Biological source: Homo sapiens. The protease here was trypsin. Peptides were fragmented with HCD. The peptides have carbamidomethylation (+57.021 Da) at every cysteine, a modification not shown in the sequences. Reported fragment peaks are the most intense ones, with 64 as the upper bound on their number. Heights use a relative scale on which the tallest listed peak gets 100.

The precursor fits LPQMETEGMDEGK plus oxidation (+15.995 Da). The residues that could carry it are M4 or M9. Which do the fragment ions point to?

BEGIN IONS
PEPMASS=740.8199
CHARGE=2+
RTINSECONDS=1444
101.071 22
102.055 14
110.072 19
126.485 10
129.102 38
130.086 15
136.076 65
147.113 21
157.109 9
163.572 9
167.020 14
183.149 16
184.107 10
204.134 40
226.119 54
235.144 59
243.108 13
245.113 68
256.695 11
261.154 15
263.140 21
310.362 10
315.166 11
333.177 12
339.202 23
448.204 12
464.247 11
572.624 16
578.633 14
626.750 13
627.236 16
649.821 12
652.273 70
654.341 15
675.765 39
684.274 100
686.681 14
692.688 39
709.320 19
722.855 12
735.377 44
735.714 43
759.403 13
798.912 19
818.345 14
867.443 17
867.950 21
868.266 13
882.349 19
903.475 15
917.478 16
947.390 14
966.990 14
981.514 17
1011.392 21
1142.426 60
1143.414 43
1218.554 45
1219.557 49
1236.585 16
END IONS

The modification is on M9: LPQMETEGM[+15.9949]DEGK. Checked against y8 at 882.349 and y9 at 1011.392: M9 fits, no fit for M4.

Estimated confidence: high
Identified fragments: {"101.071": "imm(Q)", "102.055": "imm(E)", "129.102": "y1-H2O", "130.086": "y1-NH3", "147.113": "y1", "183.149": "a2", "204.134": "y2", "315.166": "y3-H2O", "333.177": "y3", "339.202": "b3", "448.204": "y4", "626.750": "y11-H2O^2+", "627.236": "y11-NH3^2+", "652.273": "y12-CH4SO^2+", "675.765": "y12-NH3^2+", "684.274": "y12^2+", "882.349": "y8", "947.390": "y9-CH4SO", "1011.392": "y9", "1142.426": "y10"}